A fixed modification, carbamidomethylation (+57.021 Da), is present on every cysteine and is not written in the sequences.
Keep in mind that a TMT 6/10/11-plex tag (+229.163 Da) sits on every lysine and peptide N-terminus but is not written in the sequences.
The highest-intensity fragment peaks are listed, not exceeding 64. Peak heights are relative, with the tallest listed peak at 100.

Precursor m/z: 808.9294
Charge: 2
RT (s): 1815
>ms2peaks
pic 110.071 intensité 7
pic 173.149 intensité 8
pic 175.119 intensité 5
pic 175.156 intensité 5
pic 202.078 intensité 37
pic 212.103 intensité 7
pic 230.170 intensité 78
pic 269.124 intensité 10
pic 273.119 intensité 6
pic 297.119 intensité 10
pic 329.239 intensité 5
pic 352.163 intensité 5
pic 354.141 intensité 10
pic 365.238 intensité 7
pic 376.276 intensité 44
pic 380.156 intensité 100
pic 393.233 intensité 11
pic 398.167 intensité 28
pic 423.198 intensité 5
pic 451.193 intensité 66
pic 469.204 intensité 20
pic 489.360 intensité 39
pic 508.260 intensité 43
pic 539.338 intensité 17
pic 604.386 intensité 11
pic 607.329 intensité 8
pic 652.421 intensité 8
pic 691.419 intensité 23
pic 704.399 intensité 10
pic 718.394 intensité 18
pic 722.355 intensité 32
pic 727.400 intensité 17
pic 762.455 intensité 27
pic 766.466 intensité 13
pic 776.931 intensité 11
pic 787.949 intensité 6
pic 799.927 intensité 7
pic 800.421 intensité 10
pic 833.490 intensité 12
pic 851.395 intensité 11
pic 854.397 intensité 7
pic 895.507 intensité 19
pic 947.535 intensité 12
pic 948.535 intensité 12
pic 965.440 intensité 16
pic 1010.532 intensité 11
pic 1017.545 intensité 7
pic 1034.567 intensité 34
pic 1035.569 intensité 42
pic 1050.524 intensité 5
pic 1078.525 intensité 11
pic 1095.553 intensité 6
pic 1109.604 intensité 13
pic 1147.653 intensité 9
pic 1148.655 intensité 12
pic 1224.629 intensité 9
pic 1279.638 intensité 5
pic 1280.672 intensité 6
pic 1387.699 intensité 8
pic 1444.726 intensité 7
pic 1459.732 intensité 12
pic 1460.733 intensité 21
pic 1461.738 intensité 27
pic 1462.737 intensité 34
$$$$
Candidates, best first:
#1 YDVDENIKY (fair)
#2 YDVDENLKY (speculative)
The sequence fits with Ile and with Leu.
Precursor neutral mass: 1615.844 Da
Ions assigned (first sequence): 230.170 is tag ion | 365.238 is a1 | 393.233 is b1 | 508.260 is b2 | 539.338 is y2 | 607.329 is b3 | 652.421 is y3 | 718.394 is b8++ | 722.355 is b4 | 766.466 is y4 | 799.927 is prec-H2O++ | 800.421 is prec-NH3++ | 851.395 is b5 | 895.507 is y5 | 965.440 is b6 | 1010.532 is y6 | 1050.524 is a7 | 1078.525 is b7 | 1109.604 is y7 | 1224.629 is y8

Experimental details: The material is from Chryseobacterium sp. P567. Recorded for this sample: strain: WX1; material: cells; time: 24 h; medium: doxycycline degradation medium. The digesting enzyme was trypsin. Instrument used: Orbitrap Exploris 480. Fragmentation used: HCD.